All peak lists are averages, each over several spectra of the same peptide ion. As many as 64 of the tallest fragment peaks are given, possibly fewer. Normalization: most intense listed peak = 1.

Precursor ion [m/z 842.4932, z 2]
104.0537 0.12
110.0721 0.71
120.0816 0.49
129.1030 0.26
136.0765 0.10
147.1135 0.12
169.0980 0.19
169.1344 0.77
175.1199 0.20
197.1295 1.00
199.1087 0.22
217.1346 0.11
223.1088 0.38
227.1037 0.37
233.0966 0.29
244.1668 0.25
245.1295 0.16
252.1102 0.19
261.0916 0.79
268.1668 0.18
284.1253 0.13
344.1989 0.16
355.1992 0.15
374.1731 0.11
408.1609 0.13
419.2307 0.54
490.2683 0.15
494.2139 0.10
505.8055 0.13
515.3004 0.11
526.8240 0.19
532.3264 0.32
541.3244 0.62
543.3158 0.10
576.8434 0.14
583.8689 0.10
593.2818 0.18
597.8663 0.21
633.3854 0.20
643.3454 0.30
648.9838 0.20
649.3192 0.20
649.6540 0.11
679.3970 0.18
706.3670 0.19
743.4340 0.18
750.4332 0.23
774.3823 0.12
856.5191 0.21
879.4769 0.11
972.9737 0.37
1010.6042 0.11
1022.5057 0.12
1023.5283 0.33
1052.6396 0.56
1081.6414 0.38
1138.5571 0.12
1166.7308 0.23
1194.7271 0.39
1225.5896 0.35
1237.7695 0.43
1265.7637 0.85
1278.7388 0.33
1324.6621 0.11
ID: KQLREELLAIAPVFG
Assignment confidence: 90%
Could also be: none close
Monoisotopic mass: 1682.9719 Da | Protein match: Stringent starvation protein A (sspA, P0ACA3) | Protein's organism: Escherichia coli | Residues the ladder does not order: K1-L8, P12-V13, F14-G15
Peaks accounted for: imm F at 120.0816, y2 at 223.1088, int. APV at 268.1668, int. PVF at 344.1989, y4 at 419.2307, y5 at 490.2683, b8(2+) at 505.8055, b9(2+) at 541.3244, b10(2+) at 597.8663, b11(2+) at 633.3854, b8 at 1010.6042, b9 at 1081.6414, a10 at 1166.7308, b10 at 1194.7271, a11 at 1237.7695, b11 at 1265.7637

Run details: Organism(s): Escherichia coli. Acquired with HCD fragmentation.